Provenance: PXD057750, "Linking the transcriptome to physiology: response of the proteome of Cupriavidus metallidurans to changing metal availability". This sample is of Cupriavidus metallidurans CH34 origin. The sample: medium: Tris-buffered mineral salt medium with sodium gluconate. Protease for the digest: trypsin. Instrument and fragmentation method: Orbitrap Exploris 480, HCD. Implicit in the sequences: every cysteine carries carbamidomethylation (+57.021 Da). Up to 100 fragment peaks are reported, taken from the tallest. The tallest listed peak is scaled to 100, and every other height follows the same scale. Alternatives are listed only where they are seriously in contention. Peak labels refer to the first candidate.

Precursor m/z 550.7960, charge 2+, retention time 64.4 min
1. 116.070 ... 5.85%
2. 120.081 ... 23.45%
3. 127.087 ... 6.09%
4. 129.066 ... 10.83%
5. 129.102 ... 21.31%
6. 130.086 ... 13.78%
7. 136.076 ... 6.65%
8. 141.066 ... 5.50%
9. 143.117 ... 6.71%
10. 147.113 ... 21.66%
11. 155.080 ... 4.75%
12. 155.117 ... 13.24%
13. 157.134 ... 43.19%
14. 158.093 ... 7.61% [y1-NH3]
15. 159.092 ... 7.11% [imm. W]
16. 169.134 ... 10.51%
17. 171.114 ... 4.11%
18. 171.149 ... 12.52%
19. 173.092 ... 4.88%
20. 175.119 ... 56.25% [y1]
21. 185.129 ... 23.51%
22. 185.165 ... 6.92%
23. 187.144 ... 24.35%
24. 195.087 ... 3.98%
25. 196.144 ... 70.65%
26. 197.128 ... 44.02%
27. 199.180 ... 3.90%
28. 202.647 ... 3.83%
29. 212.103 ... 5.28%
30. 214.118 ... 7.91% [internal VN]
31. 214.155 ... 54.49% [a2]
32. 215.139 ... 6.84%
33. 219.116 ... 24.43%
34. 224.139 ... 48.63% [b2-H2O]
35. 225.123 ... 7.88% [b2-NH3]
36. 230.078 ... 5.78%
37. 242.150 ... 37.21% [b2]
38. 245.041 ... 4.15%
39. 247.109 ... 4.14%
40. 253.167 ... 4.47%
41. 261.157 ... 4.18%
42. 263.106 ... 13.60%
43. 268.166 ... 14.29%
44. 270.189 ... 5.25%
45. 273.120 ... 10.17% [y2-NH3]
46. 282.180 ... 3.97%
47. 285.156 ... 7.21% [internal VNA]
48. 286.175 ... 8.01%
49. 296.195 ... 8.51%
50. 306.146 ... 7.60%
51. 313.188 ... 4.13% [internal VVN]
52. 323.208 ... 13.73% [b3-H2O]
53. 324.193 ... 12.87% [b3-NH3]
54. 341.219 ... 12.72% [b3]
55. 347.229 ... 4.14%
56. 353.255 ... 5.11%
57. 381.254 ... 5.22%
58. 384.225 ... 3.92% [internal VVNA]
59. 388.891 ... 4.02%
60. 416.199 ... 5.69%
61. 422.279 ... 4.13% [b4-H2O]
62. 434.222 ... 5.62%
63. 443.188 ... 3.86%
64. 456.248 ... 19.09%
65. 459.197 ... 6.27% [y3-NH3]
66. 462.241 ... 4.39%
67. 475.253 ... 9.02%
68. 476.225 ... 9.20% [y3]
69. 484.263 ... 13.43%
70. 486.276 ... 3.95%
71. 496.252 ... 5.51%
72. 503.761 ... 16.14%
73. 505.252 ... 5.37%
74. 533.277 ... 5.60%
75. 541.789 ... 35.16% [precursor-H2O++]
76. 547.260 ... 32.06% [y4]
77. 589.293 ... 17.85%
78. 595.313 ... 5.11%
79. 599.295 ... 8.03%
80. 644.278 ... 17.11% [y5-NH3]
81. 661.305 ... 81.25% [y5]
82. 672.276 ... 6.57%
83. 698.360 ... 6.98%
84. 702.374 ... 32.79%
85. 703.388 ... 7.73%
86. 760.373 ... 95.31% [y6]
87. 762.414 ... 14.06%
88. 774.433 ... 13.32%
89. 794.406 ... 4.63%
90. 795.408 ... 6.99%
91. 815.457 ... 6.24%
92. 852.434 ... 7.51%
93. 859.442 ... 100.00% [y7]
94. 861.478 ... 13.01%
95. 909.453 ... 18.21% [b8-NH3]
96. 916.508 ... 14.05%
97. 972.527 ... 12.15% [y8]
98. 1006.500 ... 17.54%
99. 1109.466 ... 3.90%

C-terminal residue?
Arginine, R.

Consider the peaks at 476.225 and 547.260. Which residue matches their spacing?
The residue matching the gap of 71.035 is alanine (A), residue mass 71.037.

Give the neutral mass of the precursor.
Applying (m/z − 1.00728) × 2 yields 1099.577 Da.

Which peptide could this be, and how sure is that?
QLVVNAWDR, 99%
Probable second peptide in the scan: ALTILNDNVK, charge 2, m/z 550.82; its peaks: y1 147.113, b2 185.129, b3 286.175, y4 475.253, y5 589.293, y6 702.374, y7 815.457, y8 916.508